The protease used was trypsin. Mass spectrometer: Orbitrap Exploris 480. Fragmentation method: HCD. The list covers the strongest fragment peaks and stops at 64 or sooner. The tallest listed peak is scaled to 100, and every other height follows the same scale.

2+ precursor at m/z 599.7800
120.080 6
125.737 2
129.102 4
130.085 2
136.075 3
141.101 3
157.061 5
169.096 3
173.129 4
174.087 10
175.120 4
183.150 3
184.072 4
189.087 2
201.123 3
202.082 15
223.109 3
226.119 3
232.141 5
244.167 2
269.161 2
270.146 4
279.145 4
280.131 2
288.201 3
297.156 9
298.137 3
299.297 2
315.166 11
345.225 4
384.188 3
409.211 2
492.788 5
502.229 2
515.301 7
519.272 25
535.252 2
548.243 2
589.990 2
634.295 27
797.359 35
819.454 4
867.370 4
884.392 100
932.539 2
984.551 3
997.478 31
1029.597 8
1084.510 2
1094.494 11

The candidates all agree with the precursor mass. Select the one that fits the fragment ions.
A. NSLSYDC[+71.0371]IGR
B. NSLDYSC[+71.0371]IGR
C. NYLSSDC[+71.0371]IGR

The answer is A. Ion matches (b and y): 11 for A, 9 for B and 6 for C.

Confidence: 90%
Peak assignments: 136.075 -> immonium Y | 173.129 -> internal SL-28 | 174.087 -> a(2) | 175.120 -> y(1) | 184.072 -> b(2)-18 | 201.123 -> internal SL | 202.082 -> b(2) | 232.141 -> y(2) | 297.156 -> b(3)-18 | 298.137 -> b(3)-17 | 315.166 -> b(3) | 345.225 -> y(3) | 384.188 -> b(4)-18 | 519.272 -> y(4) | 634.295 -> y(5) | 797.359 -> y(6) | 867.370 -> y(7)-17 | 884.392 -> y(7) | 997.478 -> y(8) | 1084.510 -> y(9)